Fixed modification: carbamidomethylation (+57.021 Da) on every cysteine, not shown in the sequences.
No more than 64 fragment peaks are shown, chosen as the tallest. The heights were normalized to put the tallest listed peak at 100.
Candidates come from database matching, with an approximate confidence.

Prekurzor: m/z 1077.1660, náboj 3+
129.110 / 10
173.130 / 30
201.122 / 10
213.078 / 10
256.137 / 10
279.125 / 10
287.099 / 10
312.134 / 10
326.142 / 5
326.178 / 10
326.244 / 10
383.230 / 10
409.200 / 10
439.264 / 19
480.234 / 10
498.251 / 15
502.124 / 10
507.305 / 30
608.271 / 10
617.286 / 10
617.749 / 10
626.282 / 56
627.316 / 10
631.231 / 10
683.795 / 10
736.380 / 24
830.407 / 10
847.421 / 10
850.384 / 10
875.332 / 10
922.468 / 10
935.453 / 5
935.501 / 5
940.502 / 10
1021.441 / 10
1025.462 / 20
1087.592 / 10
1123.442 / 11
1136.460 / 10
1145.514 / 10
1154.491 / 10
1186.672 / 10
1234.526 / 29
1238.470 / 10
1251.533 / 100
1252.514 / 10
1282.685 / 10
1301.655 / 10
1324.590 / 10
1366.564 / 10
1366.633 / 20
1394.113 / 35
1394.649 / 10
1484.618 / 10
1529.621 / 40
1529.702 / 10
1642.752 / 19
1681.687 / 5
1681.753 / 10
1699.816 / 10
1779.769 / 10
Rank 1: SIGGKPVETAFVDNDGIYDPECENDGRFK [0.75]; else SLGGKPVETAFVDNDGIYDPECENDGRFK [0.10]
Leucine and isoleucine cannot be told apart here.
Precursor neutral mass: 3228.476 Da
Annotated peaks (best match):
173.130  a2
201.122  b2
287.099  int NDG
507.305  y4
626.282  y10 2+
683.795  y11 2+
736.380  y6
847.421  y7-H2O
850.384  y14 2+
940.502  b10
1025.462  y8
1087.592  b11
1136.460  y9-H2O
1154.491  y9
1234.526  y10-NH3
1251.533  y10
1301.655  b13
1366.564  y11
1394.113  y24 2+
1529.621  y12
1681.753  y14-H2O

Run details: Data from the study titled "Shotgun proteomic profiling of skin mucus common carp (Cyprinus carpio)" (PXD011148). The specimen is from Cyprinus carpio. Mucus solubilized in urea/thiourea/CHAPS lysis buffer, sonicated; 1D SDS-PAGE, silver staining, in-gel trypsin digestion; nano-LC on a 25 cm PepMap C18 column, TripleTOF 5600+ with IDA library runs and SWATH quantification. Sample conditions: material: skin mucus; treatment: Ichthyophthirius multifiliis exposure by cohabitation; time: 1 day post-exposure; group: exposed 1 day. Digestion: trypsin. The peptides were measured on TripleTOF 5600.